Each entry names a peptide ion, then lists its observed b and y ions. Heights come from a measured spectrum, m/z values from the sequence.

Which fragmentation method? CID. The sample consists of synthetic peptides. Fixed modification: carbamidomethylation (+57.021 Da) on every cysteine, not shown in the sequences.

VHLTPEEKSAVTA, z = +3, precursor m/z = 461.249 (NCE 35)
191.103	8 "y2"
226.137	1 "b4 2+"
237.135	2 "b2"
274.663	1 "b5 2+"
290.171	1 "y3"
339.184	3 "b6 2+"
350.219	1 "b3"
353.193	1 "y7 2+"
361.208	2 "y4"
403.706	5 "b7 2+"
417.714	8 "y8 2+"
448.240	2 "y5"
451.266	4 "b4"
467.753	1 "b8 2+"
511.269	2 "b9 2+"
516.764	1 "y10 2+"
546.788	7 "b10 2+"
548.319	1 "b5"
573.306	1 "y11 2+"
576.335	2 "y6"
596.322	59 "b11 2+"
646.846	100 "b12 2+"
677.362	1 "b6"
705.378	2 "y7"
806.404	2 "b7"
834.420	1 "y8"
934.499	1 "b8"
1092.568	1 "b10"
1191.637	1 "b11"

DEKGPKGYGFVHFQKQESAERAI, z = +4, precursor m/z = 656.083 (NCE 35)
187.090	1 "b3 2+"
203.139	1 "y2"
219.118	1 "b6 3+"
238.126	1 "b7 3+"
245.077	3 "b2"
264.127	1 "b5 2+"
280.164	1 "y5 2+"
292.480	1 "b8 3+"
311.487	1 "b9 3+"
323.680	1 "y6 2+"
328.174	2 "b6 2+"
344.521	1 "y9 3+"
359.240	6 "y3"
360.510	1 "b10 3+"
373.172	2 "b3"
387.207	1 "y10 3+"
388.201	1 "y7 2+"
393.533	1 "b11 3+"
430.193	5 "b4"
436.230	1 "y11 3+"
438.217	1 "b8 2+"
439.219	1 "b12 3+"
452.230	3 "y8 2+"
466.727	1 "b9 2+"
481.916	31 "y12 3+"
488.242	14 "b13 3+"
488.283	14 "y4"
514.939	11 "y13 3+"
516.278	11 "y9 2+"
527.246	3 "b5"
540.261	3 "b10 2+"
559.320	21 "y5"
563.962	4 "y14 3+"
580.307	5 "y10 2+"
582.969	3 "y15 3+"
589.796	5 "b11 2+"
616.313	27 "b16 3+"
637.323	5 "y16 3+"
646.352	39 "y6"
656.331	1 "y17 3+"
658.325	2 "b12 2+"
659.327	2 "b17 3+"
688.338	9 "b18 3+"
699.029	7 "y18 3+"
712.362	6 "b7"
722.371	31 "y12 2+"
731.859	22 "b13 2+"
750.387	100 "y20 3+"
771.905	9 "y13 2+"
775.394	35 "y7"
793.085	19 "y21 3+"
795.889	24 "b14 2+"
830.744	3 "b22 3+"
845.439	5 "y14 2+"
859.936	41 "b15 2+"
873.950	15 "y15 2+"
875.426	8 "b8"
903.453	15 "y8"
923.965	3 "b16 2+"
932.447	2 "b9"
955.481	4 "y16 2+"
983.992	15 "y17 2+"
988.487	1 "b17 2+"
1031.548	5 "y9"
1048.040	1 "y18 2+"
1067.521	1 "b19 2+"
1079.516	5 "b10"
1096.566	1 "y19 2+"
1125.077	1 "y20 2+"
1159.607	1 "y10"
1178.584	10 "b11"
1306.675	1 "y11"
1315.643	1 "b12"
1443.734	1 "y12"
1462.711	1 "b13"
1590.770	1 "b14"
1689.871	1 "y14"

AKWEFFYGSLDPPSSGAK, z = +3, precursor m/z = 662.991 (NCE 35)
200.139	1 "b2"
218.150	1 "y2"
225.121	1 "y5 2+"
258.134	6 "b4 2+"
273.648	1 "y6 2+"
275.171	1 "y3"
322.174	34 "y7 2+"
362.203	2 "y4"
379.688	7 "y8 2+"
386.219	1 "b3"
405.203	1 "b6 2+"
436.230	4 "y9 2+"
449.235	3 "y5"
479.746	3 "y10 2+"
486.734	4 "b7 2+"
508.256	8 "y11 2+"
515.245	11 "b8 2+"
515.261	11 "b4"
546.288	14 "y6"
558.761	6 "b9 2+"
589.788	9 "y12 2+"
615.303	28 "b10 2+"
643.341	100 "y7"
662.330	1 "b5"
672.817	16 "b11 2+"
721.343	5 "b12 2+"
736.856	7 "y14 2+"
758.368	66 "y8"
801.378	3 "y15 2+"
809.398	14 "b6"
813.385	2 "b14 2+"
856.901	4 "b15 2+"
871.452	7 "y9"
885.412	5 "b16 2+"
894.417	3 "y16 2+"
920.931	5 "b17 2+"
958.465	2 "y17 2+"
958.484	2 "y10"
972.461	11 "b7"
1015.505	3 "y11"
1029.483	3 "b8"
1116.515	5 "b9"
1178.569	1 "y12"
1229.599	3 "b10"
1344.626	9 "b11"
1441.679	1 "b12"
1472.706	1 "y14"
1712.796	1 "b15"

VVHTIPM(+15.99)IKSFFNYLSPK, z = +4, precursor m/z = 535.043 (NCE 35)
166.102	1 "y3 2+"
199.144	1 "b2"
219.129	1 "b4 2+"
222.644	1 "y4 2+"
244.166	3 "y2"
304.176	5 "y5 2+"
324.197	1 "b6 2+"
331.198	44 "y3"
336.203	1 "b3"
361.198	7 "y6 2+"
397.715	6 "b7 2+"
423.906	1 "b11 3+"
437.251	1 "b4"
444.282	52 "y4"
454.257	4 "b8 2+"
472.928	6 "b12 3+"
497.595	2 "y12 3+"
510.943	44 "b13 3+"
518.305	8 "b9 2+"
529.946	1 "y13 3+"
550.335	21 "b5"
551.782	1 "y9 2+"
561.821	1 "b10 2+"
565.297	34 "b14 3+"
567.641	1 "y14 3+"
601.323	1 "y15 3+"
602.992	12 "b15 3+"
607.345	24 "y5"
615.830	3 "y10 2+"
632.003	5 "b16 3+"
635.355	10 "b11 2+"
647.010	2 "y16 3+"
647.388	2 "b6"
664.354	1 "b17 3+"
672.372	6 "y11 2+"
708.889	31 "b12 2+"
721.388	11 "y6"
745.889	4 "y12 2+"
765.911	100 "b13 2+"
794.416	3 "y13 2+"
794.423	3 "b7"
847.442	26 "b14 2+"
868.456	1 "y7"
901.482	1 "y15 2+"
903.984	1 "b15 2+"
907.507	2 "b8"
947.500	1 "b16 2+"
1015.525	1 "y8"
1102.557	1 "y9"
1122.634	1 "b10"
1230.652	1 "y10"
1269.702	1 "b11"

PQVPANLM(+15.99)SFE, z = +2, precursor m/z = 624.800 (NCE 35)
226.119	20 "b2"
295.129	6 "y2"
325.187	70 "b3"
382.161	11 "y3"
422.240	1 "b4"
493.277	24 "b5"
529.196	26 "y4"
607.320	97 "b6"
642.280	18 "y5"
720.404	20 "b7"
756.323	12 "y6"
827.360	2 "y7"
867.439	22 "b8"
924.413	100 "y8"
954.471	10 "b9"
1023.482	1 "y9"
1101.540	11 "b10"
1151.540	2 "y10"

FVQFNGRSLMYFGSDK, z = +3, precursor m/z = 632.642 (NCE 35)
247.144	7 "b2"
262.140	1 "y2"
277.134	1 "y5 2+"
349.172	1 "y3"
358.666	1 "y6 2+"
375.203	5 "b3"
406.193	2 "y4"
424.186	1 "y7 2+"
425.222	1 "b7 2+"
480.728	1 "y8 2+"
522.271	1 "b4"
525.280	5 "b9 2+"
553.262	4 "y5"
590.800	4 "b10 2+"
602.295	1 "y10 2+"
636.314	1 "b5"
672.332	2 "b11 2+"
687.827	8 "y12 2+"
693.336	1 "b6"
716.325	7 "y6"
745.866	1 "b12 2+"
761.361	36 "y13 2+"
774.377	1 "b13 2+"
817.893	8 "b14 2+"
825.391	100 "y14 2+"
847.365	8 "y7"
849.437	2 "b7"
874.925	5 "y15 2+"
875.406	5 "b15 2+"
936.469	1 "b8"
960.450	1 "y8"
1047.482	1 "y9"
1049.553	1 "b9"
1180.593	1 "b10"
1203.583	1 "y10"
1260.604	1 "y11"

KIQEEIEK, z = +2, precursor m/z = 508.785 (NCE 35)
147.113	2 "y1"
242.186	5 "b2"
250.147	1 "b4 2+"
276.155	4 "y2"
314.669	1 "b5 2+"
324.166	1 "y5 2+"
370.245	13 "b3"
371.211	4 "b6 2+"
388.195	3 "y6 2+"
389.239	10 "y3"
444.737	3 "y7 2+"
499.287	100 "b4"
518.282	5 "y4"
628.330	12 "b5"
647.325	12 "y5"
741.414	10 "b6"
775.383	41 "y6"
870.457	20 "b7"
888.467	47 "y7"

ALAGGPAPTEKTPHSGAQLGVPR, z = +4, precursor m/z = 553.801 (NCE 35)
175.119	1 "y1"
185.128	3 "b2"
186.124	1 "y3 2+"
256.166	1 "b3"
271.176	1 "y5 2+"
272.172	1 "y2"
313.187	1 "b4"
335.206	1 "y6 2+"
370.208	1 "b5"
371.240	1 "y3"
407.223	1 "y12 3+"
428.262	2 "y4"
442.751	1 "y9 2+"
449.921	1 "y13 3+"
467.261	1 "b6"
472.581	1 "b15 3+"
511.281	1 "y10 2+"
526.618	1 "y15 3+"
541.346	1 "y5"
547.796	1 "b12 2+"
557.953	1 "b18 3+"
558.969	1 "y16 3+"
559.807	1 "y11 2+"
582.648	1 "y17 3+"
595.648	1 "b19 3+"
610.331	1 "y12 2+"
614.999	10 "y18 3+"
634.006	7 "y19 3+"
635.351	1 "b8"
647.678	1 "b21 3+"
653.013	24 "y20 3+"
664.852	1 "b14 2+"
669.404	1 "y6"
674.378	1 "y13 2+"
676.692	100 "y21 3+"
680.029	1 "b22 3+"
708.367	1 "b15 2+"
714.387	1 "y22 3+"
736.399	1 "b9"
738.900	1 "y14 2+"
740.441	1 "y7"
772.397	1 "b17 2+"
797.463	1 "y8"
836.426	3 "b18 2+"
837.950	1 "y16 2+"
865.441	1 "b10"
884.495	1 "y9"
892.968	1 "b19 2+"
921.479	1 "b20 2+"
921.995	1 "y18 2+"
993.536	1 "b11"
1019.539	1 "b22 2+"
1021.554	1 "y10"
1118.607	1 "y11"

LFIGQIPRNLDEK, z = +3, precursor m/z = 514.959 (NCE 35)
261.160	16 "b2"
276.155	2 "y2"
374.244	2 "b3"
391.182	1 "y3"
431.265	1 "b4"
436.235	1 "y7 2+"
463.285	1 "b8 2+"
492.777	1 "y8 2+"
504.266	1 "y4"
556.807	1 "y9 2+"
559.324	1 "b5"
576.848	1 "b10 2+"
585.317	14 "y10 2+"
634.362	5 "b11 2+"
641.859	100 "y11 2+"
672.408	1 "b6"
698.883	1 "b12 2+"
715.394	7 "y12 2+"
769.461	1 "b7"
871.463	1 "y7"
925.562	1 "b8"

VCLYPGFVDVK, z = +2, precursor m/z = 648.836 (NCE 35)
246.181	4 "y2"
260.106	25 "b2"
304.176	1 "y5 2+"
332.687	1 "y6 2+"
361.208	3 "y3"
373.190	30 "b3"
381.213	1 "y7 2+"
460.277	3 "y4"
519.287	1 "y9 2+"
536.254	34 "b4"
599.302	14 "y10 2+"
607.345	1 "y5"
633.307	1 "b5"
664.366	3 "y6"
690.328	1 "b6"
761.419	100 "y7"
837.396	3 "b7"
924.483	45 "y8"
936.465	3 "b8"
1037.567	61 "y9"
1051.492	5 "b9"
1150.560	3 "b10"
1197.597	1 "y10"